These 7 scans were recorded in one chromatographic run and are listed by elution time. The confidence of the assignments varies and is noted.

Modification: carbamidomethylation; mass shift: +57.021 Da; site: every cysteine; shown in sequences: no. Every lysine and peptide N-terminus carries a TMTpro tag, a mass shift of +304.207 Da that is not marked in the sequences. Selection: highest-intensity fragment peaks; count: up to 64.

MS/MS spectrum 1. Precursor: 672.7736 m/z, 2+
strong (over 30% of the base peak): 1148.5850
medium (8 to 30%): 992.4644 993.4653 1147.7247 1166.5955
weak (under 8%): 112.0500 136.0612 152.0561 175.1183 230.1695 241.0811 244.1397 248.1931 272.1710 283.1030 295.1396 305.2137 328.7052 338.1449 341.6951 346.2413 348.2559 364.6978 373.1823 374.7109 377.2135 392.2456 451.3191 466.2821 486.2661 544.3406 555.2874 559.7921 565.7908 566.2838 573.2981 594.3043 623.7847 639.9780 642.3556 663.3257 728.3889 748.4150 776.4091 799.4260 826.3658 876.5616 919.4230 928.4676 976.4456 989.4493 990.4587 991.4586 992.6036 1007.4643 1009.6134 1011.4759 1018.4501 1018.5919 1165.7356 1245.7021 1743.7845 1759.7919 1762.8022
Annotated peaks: 175.1183 -> y1+ +R, 392.2456 -> b1+ +S, 594.3043 -> b3+ +SD, 244.1397 -> y2-H3PO4+, 373.1823 -> y3-H3PO4+, 486.2661 -> y4-H3PO4+, 663.3257 -> b4-H3PO4+, 776.4091 -> b5-H3PO4+, 623.7847 -> prec-H3PO4++, 305.2137 -> intact tag
Top candidate: SSDS[Phospho]LES[Phospho]R
Reliability: 65%
Could also be: SS[Phospho]DSLES[Phospho]R, probability 20%
From protein: Torsin-1A-interacting protein 1 (Tor1aip1, Q921T2); Protein positions: 252-259

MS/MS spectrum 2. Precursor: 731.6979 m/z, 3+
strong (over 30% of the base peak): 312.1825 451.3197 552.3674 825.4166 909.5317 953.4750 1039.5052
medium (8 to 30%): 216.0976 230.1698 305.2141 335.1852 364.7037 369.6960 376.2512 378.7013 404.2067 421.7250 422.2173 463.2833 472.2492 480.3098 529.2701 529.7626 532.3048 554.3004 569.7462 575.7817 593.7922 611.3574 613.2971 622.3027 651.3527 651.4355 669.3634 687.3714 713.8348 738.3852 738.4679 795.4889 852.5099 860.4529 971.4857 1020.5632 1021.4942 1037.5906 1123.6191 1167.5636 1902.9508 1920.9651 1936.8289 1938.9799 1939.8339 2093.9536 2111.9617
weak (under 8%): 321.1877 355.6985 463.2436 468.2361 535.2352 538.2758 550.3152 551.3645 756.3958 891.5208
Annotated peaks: 451.3197 -> y1+ +K, 552.3674 -> y2+ +T, 651.4355 -> y3+ +V, 738.4679 -> y4+ +S, 795.4889 -> y5+ +G, 852.5099 -> y6+ +G, 909.5317 -> y7+ +G, 1037.5906 -> y8+ +Q, 376.2512 -> b1+ +A, 463.2833 -> b2+ +S, 550.3152 -> b3+ +S, 687.3714 -> b4+ +H, 535.2352 -> b7++ +S[Phospho]SQ, 891.5208 -> y7-H2O+, 1020.5632 -> y8-NH3+, 554.3004 -> y9-NH3++, 532.3048 -> b3-H2O+, 669.3634 -> b4-H2O+, 335.1852 -> b4-H2O++, 756.3958 -> b5-H3PO4+, 378.7013 -> b5-H3PO4++, 422.2173 -> b6-H3PO4++, 971.4857 -> b7-H3PO4+, 529.7626 -> b8-H3PO4++, 569.7462 -> b8-H2O++, 593.7922 -> b9-H3PO4++, 622.3027 -> b10-H3PO4++, 216.0976 -> internal-SQ, 305.2141 -> intact tag
Top candidate: ASSHS[Phospho]SQSQGGGSVTK
Reliability: 90%
Could also be: none close
Mods: phosphorylation on S5; Calculated mass: 2192.0720 Da; Mass error: -0.1 ppm; From protein: Prelamin-A/C (Lmna, P48678); Protein positions: 402-417

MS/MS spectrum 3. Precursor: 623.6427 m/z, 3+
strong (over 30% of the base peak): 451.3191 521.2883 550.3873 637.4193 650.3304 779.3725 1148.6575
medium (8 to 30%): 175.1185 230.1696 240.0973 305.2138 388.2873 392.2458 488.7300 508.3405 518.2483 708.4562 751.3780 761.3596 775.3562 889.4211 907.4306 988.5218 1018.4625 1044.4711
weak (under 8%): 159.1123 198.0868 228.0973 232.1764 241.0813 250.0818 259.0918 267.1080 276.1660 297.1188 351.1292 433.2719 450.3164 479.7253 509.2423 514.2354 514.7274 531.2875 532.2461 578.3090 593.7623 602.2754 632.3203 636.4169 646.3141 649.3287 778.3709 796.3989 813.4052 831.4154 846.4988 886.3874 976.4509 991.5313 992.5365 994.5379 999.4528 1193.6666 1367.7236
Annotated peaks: 451.3191 -> y1+ +K, 550.3873 -> y2+ +V, 637.4193 -> y3+ +S, 708.4562 -> y4+ +A, 392.2458 -> b1+ +S, 521.2883 -> b2+ +E, 650.3304 -> b3+ +E, 779.3725 -> b4+ +E, 907.4306 -> b5+ +Q, 632.3203 -> b3-H2O+, 761.3596 -> b4-H2O+, 889.4211 -> b5-H2O+, 976.4509 -> b6-H3PO4+, 751.3780 -> a4+, 241.0813 -> internal-EE-H2O, 259.0918 -> internal-EE, 305.2138 -> intact tag
Top candidate: SEEEQS[Phospho]SASVK
Reliability: 95%
Could also be: none close
Mods: phosphorylation on S6; Calculated mass: 1867.9061 Da; Mass error: +0.1 ppm; From protein: Heterogeneous nuclear ribonucleoproteins C1/C2 (Hnrnpc, Q9Z204); Protein positions: 241-251

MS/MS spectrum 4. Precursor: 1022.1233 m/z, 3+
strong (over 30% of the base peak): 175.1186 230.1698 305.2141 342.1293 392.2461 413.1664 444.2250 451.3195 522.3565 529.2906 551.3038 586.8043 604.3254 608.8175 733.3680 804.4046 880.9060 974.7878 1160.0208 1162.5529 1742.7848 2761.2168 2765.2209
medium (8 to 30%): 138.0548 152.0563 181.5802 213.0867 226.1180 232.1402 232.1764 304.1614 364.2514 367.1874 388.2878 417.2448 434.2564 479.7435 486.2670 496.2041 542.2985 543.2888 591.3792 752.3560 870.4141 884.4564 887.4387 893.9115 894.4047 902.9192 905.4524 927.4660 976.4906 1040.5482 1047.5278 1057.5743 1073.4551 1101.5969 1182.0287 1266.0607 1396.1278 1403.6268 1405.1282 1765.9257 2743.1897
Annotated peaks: 175.1186 -> y1+ +R, 304.1614 -> y2+ +E, 417.2448 -> y3+ +L, 392.2461 -> b1+ +S, 604.3254 -> b3+ +PD, 733.3680 -> b4+ +E, 804.4046 -> b5+ +A, 905.4524 -> b6+ +T, 976.4906 -> b7+ +A, 1047.5278 -> b8+ +A, 1162.5529 -> b9+ +D, 2761.2168 -> b23+, 486.2670 -> y4-H3PO4+, 1101.5969 -> y10-H3PO4+, 551.3038 -> y10-H3PO4++, 608.8175 -> y11-H3PO4++, 902.9192 -> y16-H3PO4++, 887.4387 -> b6-H2O+, 1182.0287 -> b20-NH3++, 2743.1897 -> b23-H2O+, 364.2514 -> a1+, 213.0867 -> internal-PD, 342.1293 -> internal-PDE, 413.1664 -> internal-PDEA, 305.2141 -> intact tag
Top candidate: SPDEATAADQESEDDLSASRTS[Phospho]LER
Reliability: 80%
Could also be: SPDEATAADQESEDDLS[Phospho]ASRTSLER, probability 10%; SPDEATAADQESEDDLSAS[Phospho]RTSLER, probability 5%
From protein: FERM, ARHGEF and pleckstrin domain-containing protein 1 (Farp1, F8VPU2); Protein positions: 881-905

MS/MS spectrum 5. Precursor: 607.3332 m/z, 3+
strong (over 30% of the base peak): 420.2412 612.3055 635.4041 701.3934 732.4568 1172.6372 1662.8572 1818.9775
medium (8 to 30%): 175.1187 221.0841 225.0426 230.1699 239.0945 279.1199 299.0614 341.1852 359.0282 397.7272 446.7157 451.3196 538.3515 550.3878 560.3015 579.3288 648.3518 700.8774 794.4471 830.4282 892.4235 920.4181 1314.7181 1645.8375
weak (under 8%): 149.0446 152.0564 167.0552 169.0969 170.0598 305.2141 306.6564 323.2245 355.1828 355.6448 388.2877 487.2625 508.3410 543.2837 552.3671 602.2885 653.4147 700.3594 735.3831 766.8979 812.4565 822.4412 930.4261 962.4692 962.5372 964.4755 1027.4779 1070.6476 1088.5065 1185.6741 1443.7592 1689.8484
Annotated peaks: 175.1187 -> y1+ +R, 701.3934 -> y6+, 1172.6372 -> y10+, 700.8774 -> y12++ +ID, 420.2412 -> b1+ +D, 648.3518 -> b3+ +ID, 735.3831 -> b4+ +S, 560.3015 -> b7++ +LRD, 766.8979 -> b11++, 305.2141 -> intact tag
Top candidate: DIDSLRDPSTQLR
Reliability: 99%
Could also be: none close
Mods: only the fixed ones; Calculated mass: 1818.9760 Da; Mass error: +1.0 ppm; From protein: Cation-independent mannose-6-phosphate receptor (Igf2r, Q07113); Protein positions: 209-221

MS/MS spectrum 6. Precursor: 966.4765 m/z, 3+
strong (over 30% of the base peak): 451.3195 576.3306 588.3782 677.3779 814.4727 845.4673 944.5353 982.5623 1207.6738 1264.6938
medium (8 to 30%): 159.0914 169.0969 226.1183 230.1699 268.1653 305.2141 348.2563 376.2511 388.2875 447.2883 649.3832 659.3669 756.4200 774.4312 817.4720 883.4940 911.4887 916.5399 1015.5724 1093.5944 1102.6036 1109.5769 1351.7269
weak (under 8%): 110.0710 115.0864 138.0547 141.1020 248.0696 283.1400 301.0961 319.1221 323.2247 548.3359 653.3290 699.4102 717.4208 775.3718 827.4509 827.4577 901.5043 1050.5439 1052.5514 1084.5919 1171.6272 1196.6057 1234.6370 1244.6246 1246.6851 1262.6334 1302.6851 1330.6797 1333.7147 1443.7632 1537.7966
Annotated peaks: 451.3195 -> y1+ +K, 588.3782 -> y2+ +H, 717.4208 -> y3+ +E, 814.4727 -> y4+ +P, 653.3290 -> y8++, 376.2511 -> b1+ +A, 447.2883 -> b2+ +A, 576.3306 -> b3+ +E, 677.3779 -> b4+ +T, 774.4312 -> b5+ +P, 845.4673 -> b6+ +A, 944.5353 -> b7+ +V, 1015.5724 -> b8+ +A, 1102.6036 -> b9+ +S, 1262.6334 -> b10+ +C, 699.4102 -> y3-H2O+, 883.4940 -> y5-H3PO4+, 982.5623 -> y6-H3PO4+, 1207.6738 -> y8-H3PO4+, 1264.6938 -> y9-H3PO4+, 1351.7269 -> y10-H3PO4+, 1537.7966 -> y11-H3PO4+, 659.3669 -> b4-H2O+, 756.4200 -> b5-H2O+, 827.4577 -> b6-H2O+, 1084.5919 -> b9-H2O+, 1244.6246 -> b10-H2O+, 348.2563 -> a1+, 548.3359 -> a3+, 649.3832 -> a4+, 817.4720 -> a6+, 916.5399 -> a7+, 1234.6370 -> a10+, 141.1020 -> internal-PA-CO, 169.0969 -> internal-PA, 226.1183 -> internal-PQ, 248.0696 -> internal-SC, 268.1653 -> internal-PAV, 283.1400 -> internal-GPQ, 110.0710 -> imm. H, 159.0914 -> imm. W, 305.2141 -> intact tag
Top candidate: AAETPAVASCWSGPQVS[Phospho]PEHK
Reliability: 99%
Could also be: none close
Mods: phosphorylation on S17; Calculated mass: 2896.4076 Da; Mass error: +0.0 ppm; From protein: Serine/arginine repetitive matrix protein 2 (Srrm2, Q8BTI8); Protein positions: 1253-1273

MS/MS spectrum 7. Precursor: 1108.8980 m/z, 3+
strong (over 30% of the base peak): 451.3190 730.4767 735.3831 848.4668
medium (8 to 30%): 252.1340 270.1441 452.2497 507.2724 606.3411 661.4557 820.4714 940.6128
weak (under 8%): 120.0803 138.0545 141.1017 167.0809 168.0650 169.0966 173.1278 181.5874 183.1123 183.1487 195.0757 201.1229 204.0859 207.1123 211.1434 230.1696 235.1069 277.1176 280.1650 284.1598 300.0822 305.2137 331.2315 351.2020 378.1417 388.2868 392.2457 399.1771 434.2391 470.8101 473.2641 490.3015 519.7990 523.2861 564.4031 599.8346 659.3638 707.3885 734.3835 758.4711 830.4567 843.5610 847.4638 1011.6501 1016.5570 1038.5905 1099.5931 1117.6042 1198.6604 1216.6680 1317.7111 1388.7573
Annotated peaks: 451.3190 -> y1+ +K, 564.4031 -> y2+ +L, 661.4557 -> y3+ +P, 331.2315 -> y3++, 1038.5905 -> y6+ +PLS[Phospho], 519.7990 -> y6++, 392.2457 -> b1+ +S, 507.2724 -> b2+ +D, 606.3411 -> b3+ +V, 735.3831 -> b4+ +E, 848.4668 -> b5+ +I, 1016.5570 -> b7+ +PA, 1117.6042 -> b8+ +T, 1216.6680 -> b9+ +V, 1317.7111 -> b10+ +T, 1388.7573 -> b11+ +A, 730.4767 -> y4-H3PO4+, 843.5610 -> y5-H3PO4+, 940.6128 -> y6-H3PO4+, 470.8101 -> y6-H3PO4++, 1011.6501 -> y7-H3PO4+, 830.4567 -> b5-H2O+, 1099.5931 -> b8-H2O+, 1198.6604 -> b9-H2O+, 707.3885 -> a4+, 820.4714 -> a5+, 141.1017 -> internal-PA-CO, 169.0966 -> internal-PA, 173.1278 -> internal-TV-CO, 183.1123 -> internal-TV-H2O, 183.1487 -> internal-IP-CO, 201.1229 -> internal-TV, 207.1123 -> internal-FS-CO, 211.1434 -> internal-IP, 235.1069 -> internal-FS, 252.1340 -> internal-PAT-H2O, 270.1441 -> internal-PAT, 277.1176 -> internal-FE, 378.1417 -> internal-PLS[Phospho], 120.0803 -> imm. F, 305.2137 -> intact tag
Top candidate: SDVEIPATVTAFSFEDDSAPLS[Phospho]PLK
Reliability: 99%
Could also be: none close
Mods: phosphorylation on S22; Calculated mass: 3323.6711 Da; Mass error: +0.3 ppm; From protein: Gamma-adducin (Add3, Q9QYB5); Protein positions: 402-426

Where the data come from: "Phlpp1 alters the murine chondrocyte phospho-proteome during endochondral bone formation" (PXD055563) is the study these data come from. The sample was prepared from Mus musculus. The sample: material: chondrocytes; extract: phosphopeptide enriched (Fe-NTA); fraction: 08. Proteins were digested with trypsin. Data were collected on Orbitrap Fusion Lumos.